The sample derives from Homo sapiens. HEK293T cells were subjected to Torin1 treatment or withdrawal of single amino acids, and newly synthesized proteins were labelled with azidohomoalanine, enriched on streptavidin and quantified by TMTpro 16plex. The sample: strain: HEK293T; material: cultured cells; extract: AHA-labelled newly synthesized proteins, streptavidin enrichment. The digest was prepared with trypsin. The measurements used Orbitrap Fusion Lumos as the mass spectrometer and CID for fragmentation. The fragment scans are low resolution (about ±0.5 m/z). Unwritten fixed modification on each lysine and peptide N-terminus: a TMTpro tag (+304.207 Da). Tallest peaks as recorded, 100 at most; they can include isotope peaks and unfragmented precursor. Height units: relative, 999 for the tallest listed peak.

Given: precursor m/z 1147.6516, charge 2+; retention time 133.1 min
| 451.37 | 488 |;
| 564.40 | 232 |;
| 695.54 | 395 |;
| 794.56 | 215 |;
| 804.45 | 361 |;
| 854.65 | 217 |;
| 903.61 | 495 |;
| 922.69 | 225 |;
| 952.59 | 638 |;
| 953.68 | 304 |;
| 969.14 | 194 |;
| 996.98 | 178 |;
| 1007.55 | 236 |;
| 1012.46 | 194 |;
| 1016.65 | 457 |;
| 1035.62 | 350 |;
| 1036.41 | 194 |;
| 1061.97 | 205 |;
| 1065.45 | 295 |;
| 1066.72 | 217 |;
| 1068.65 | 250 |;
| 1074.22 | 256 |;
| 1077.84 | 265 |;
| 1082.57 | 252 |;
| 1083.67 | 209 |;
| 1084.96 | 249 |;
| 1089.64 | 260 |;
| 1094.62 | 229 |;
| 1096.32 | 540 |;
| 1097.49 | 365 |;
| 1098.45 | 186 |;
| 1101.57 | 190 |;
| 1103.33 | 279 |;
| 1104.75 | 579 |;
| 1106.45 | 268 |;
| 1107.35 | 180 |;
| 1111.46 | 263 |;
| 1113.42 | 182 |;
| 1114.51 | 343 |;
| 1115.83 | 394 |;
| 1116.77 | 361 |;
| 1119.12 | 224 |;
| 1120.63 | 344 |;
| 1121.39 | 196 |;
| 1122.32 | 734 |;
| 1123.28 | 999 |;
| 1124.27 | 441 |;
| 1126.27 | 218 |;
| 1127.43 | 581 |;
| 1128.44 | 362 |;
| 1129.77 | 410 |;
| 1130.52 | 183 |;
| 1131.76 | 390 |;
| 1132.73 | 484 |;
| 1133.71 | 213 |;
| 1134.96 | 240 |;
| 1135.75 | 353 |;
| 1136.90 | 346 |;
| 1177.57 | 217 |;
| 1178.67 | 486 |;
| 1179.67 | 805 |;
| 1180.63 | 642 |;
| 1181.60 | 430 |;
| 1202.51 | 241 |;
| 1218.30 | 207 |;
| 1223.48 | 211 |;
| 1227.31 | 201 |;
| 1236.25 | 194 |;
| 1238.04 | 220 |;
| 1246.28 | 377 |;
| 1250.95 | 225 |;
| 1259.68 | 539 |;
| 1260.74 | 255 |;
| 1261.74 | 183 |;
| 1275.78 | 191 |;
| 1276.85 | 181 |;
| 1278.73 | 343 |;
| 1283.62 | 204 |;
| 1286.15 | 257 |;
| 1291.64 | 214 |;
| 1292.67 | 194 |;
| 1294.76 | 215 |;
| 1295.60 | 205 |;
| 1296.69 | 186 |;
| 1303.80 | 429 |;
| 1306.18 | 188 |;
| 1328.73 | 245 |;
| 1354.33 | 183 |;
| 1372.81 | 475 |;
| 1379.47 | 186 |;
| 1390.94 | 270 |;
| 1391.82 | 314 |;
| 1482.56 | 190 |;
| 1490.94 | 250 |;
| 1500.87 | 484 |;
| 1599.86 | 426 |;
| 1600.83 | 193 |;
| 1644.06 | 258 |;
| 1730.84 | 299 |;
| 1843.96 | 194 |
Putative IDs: {"PSGEEVLQDIQVMLK": 0.99}
Modifications: only the fixed ones; Calculated monoisotopic mass: 2293.2849 Da; Error: +1.6 ppm; Bond coverage: 9 of 14; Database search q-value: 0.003; Protein match: DNA replication licensing factor MCM5 (MCM5, P33992); Position in protein: 115-129; Stretches of unproven order: P1-E5, Q8-D9
Peak labels:
b9	1259.68
b6 or y13++	903.61
y1	451.37
b11	1500.87
b10	1372.81
b7	1016.65
b12	1599.86
y3	695.54
b5	804.45
y6	1035.62
y8	1278.73
y9	1391.82
b13	1730.84
b9 isotope	1260.74
y10	1490.94
y2	564.40
y5	922.69
y4	794.56
b14	1843.96
b12 isotope	1600.83